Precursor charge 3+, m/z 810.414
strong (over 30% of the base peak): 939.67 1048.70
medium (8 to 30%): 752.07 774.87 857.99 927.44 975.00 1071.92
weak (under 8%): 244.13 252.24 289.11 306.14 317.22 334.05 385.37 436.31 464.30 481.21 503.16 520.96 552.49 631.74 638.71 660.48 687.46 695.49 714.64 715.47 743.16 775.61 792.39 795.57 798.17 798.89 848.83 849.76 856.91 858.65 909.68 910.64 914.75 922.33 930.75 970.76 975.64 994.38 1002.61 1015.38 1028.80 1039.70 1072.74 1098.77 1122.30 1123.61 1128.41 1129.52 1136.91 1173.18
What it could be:
- WFFAYPDEHIETVNTLTIPK[+8.0142], 99%
PTMs: a heavy SILAC label on K20
Theoretical neutral mass: 2428.2194 Da
Bond coverage: 8 of 19
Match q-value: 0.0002
Protein: Probable quinol oxidase subunit 2 (qoxA, Q99V36)
Protein's organism: Staphylococcus aureus
Observed mass: 2428.220 Da
Ions assigned: y2 +PK[+8.0142] 252.24 | y10 1123.61 | y13(2+) +EHI 752.07 | y15(2+) +PD 857.99 | y16(2+) +Y 939.67 | y17(2+) +A 975.00 | y18(2+) +F 1048.70 | y19(2+) +F 1122.30 | b2 +WF 334.05 | b3 +F 481.21 | b5 +AY 715.47 | b7 +PD 927.44 | a2 306.14

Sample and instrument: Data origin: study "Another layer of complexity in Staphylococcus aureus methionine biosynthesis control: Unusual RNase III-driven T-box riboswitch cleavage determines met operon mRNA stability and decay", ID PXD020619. Sample species: Staphylococcus aureus subsp. aureus str. Newman. Conditions of this sample: strain: Newman; material: cells; medium: chemically defined medium without methionine; treatment: methionine addition after methionine deprivation; dose: 10 mM methionine. Cleavage enzyme: trypsin. Fragments were measured at unit resolution, so match them within 0.5 m/z.